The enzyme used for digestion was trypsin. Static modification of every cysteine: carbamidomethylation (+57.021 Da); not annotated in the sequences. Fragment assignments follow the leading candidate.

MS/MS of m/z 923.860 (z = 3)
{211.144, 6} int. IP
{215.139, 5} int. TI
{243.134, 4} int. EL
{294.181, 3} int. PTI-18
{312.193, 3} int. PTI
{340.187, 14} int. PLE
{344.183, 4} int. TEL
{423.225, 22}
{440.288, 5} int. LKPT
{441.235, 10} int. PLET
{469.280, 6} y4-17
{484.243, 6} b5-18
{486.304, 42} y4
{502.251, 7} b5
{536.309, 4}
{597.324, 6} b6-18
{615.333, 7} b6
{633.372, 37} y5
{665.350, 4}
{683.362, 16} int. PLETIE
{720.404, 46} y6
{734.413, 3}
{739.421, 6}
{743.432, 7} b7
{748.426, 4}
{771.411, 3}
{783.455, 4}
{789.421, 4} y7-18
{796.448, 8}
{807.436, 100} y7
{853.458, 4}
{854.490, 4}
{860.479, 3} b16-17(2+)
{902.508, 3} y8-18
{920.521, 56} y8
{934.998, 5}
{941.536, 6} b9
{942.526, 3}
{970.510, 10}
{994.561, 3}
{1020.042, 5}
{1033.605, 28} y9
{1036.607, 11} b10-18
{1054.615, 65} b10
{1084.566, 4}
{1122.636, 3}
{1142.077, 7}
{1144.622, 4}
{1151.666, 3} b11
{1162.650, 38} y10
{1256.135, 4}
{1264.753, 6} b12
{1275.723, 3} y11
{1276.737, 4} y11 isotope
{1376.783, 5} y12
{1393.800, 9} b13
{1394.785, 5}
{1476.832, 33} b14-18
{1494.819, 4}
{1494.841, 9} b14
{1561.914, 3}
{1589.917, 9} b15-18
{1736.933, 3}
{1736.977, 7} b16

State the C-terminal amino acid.
R (arginine).

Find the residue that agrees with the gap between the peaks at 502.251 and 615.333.
A gap of 113.082 fits leucine or isoleucine (L/I), residue mass 113.084.

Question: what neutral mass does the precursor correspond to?
Evaluating 3 × (m/z − 1.00728) gives 2768.558 Da.

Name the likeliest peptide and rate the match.
LSATELKPTIPLETIELLSSFPTLR - 0.99

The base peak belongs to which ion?
m/z 807.436: y7, the last 7 residues (SSFPTLR), charge 1+.

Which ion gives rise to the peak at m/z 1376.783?
The peak at m/z 1376.783 belongs to y12, i.e. the last 12 residues (TIELLSSFPTLR), charge 1+.

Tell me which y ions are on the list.
y4, y5, y6, y7, y8, y9, y10, y11 and y12.

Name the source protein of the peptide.
RNA polymerase II subunit B1 CTD phosphatase RPAP2 homolog (SMACR_07375, A0A8S8ZQC7), residues 74 to 98.